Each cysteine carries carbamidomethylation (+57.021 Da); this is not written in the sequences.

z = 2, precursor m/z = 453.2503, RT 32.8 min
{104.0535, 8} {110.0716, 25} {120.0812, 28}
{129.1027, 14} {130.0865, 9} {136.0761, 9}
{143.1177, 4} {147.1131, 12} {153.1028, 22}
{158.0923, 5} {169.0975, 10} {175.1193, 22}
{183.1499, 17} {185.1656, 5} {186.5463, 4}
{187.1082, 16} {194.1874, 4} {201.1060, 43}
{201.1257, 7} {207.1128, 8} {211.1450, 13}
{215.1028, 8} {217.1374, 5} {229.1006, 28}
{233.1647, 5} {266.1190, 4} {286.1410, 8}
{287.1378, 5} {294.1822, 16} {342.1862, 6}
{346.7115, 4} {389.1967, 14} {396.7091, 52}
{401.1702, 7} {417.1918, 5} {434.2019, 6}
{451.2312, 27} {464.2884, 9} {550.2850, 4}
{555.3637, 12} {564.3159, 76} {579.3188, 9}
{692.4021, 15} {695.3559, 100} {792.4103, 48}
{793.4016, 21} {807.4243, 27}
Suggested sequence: LPMLFER
ID confidence: 99%
PTMs: none
Elemental formula: C42H68N10O10S
Precursor neutral mass: 904.486 Da
Peptide ends: one end was not made by the enzyme
Order not fixed by the main ion series: F5-E6
Identified fragments: y5 = 695.36, y4 = 564.32, y6++ = 396.71, y6 = 792.41, int. PM-CO = 201.11, int. PM = 229.10, Imm-F = 120.08, y3 = 451.23, y1 = 175.12, a2 = 183.15, b2 = 211.15, Imm-M = 104.05, b3 = 342.19, y3-NH3 = 434.20, y1-NH3 = 158.09, y2-NH3 = 287.14

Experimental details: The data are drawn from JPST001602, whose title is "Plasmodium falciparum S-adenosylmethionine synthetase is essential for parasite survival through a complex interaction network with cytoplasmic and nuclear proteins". Sample details: organism: Plasmodium falciparum; strain: NF54; extract: streptavidin pull-down of biotinylated proteins; method: nanoLC-MS/MS Orbitrap Exploris 480 DDA positive mode. Protease for the digest: trypsin. For these spectra the fragmentation method was HCD.